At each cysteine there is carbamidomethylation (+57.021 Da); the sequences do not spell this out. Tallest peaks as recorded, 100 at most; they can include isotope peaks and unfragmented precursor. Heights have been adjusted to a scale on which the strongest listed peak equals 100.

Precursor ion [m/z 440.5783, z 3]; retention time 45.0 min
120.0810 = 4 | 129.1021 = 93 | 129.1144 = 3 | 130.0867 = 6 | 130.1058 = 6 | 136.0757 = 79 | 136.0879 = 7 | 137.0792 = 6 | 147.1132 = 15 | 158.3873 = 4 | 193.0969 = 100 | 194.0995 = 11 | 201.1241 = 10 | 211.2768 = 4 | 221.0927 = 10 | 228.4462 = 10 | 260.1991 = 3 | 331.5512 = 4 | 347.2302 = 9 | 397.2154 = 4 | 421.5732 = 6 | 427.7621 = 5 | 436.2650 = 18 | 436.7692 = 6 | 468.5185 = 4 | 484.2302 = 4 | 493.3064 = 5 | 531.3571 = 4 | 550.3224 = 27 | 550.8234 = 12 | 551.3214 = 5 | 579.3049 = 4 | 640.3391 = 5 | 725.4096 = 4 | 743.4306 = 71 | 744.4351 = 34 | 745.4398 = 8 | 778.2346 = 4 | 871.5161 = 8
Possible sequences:
  GYDLKPDAISIK (0.99)
Mods: none
Error: -0.1 ppm
Share of listed intensity explained: 86%
Cleavages seen: 7 of 11
Order taken from the database: D3-L4, P6-I9
Labelled peaks: a2 = 193.0969, y1-H2O = 129.1021, imm. Y = 136.0757, y7 = 743.4306, y7 M+1 = 744.4351, y10++ = 550.3224, y8++ = 436.2650, y1 = 147.1132, y10++ M+1 = 550.8234, a2 M+1 = 194.0995, internal IS = 201.1241, b2 = 221.0927, y3 = 347.2302, y7 M+2 = 745.4398, y11+++ = 421.5732, y8++ M+1 = 436.7692, y1-NH3 = 130.0867, y1-H2O M+1 = 130.1058, imm. Y M+1 = 137.0792, y10++ M+2 = 551.3214, y2 = 260.1991

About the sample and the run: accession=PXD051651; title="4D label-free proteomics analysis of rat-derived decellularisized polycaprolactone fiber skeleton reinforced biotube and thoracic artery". The sample was prepared from Rattus norvegicus. Experimental condition: material: decellularized polycaprolactone fiber reinforced biotube. Enzyme used for proteolysis: trypsin. Instrument and fragmentation method: Orbitrap Fusion, HCD.